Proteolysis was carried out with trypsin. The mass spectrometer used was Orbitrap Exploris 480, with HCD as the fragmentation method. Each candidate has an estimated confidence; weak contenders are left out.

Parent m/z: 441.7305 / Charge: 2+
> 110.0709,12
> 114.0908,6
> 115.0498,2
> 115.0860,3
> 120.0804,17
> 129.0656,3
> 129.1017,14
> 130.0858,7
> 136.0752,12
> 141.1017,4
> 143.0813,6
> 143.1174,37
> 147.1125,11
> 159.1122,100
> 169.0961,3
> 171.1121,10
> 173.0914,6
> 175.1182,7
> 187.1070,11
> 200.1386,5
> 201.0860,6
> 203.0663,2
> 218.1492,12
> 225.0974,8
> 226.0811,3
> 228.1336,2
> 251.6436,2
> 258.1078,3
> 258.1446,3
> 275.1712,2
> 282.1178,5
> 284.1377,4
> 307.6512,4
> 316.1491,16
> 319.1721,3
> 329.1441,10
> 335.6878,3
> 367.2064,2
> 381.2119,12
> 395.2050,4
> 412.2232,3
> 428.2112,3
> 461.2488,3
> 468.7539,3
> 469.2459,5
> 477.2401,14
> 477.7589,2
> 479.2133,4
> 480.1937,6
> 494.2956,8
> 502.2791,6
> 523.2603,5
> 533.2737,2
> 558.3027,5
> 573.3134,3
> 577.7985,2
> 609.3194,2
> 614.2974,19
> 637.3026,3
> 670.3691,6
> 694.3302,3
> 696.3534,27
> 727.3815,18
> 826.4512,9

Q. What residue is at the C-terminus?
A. That is lysine (K).

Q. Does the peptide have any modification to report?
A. No.

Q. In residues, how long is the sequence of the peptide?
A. 8 residues in total.

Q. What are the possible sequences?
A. SVSDIYAK
Estimated confidence: 99%

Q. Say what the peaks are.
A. y1 147.1125; y2 218.1492; y3 381.2119; y4 494.2956; y5 609.3194; y6 696.3534; b2 187.1070; y1-H2O 129.1017; y1-NH3 130.0858; y2-H2O 200.1386; b2-H2O 169.0961; a2 159.1122; internal SDI 316.1491; internal SDIY 479.2133; imm Y 136.0752
Probably mixed in: SHGLQNQPWQK [z=3] - b2 225.0974; y2 275.1712; b3 282.1178; b4 395.2050; y3 461.2488; b5 523.2603; y4 558.3027; b6 637.3026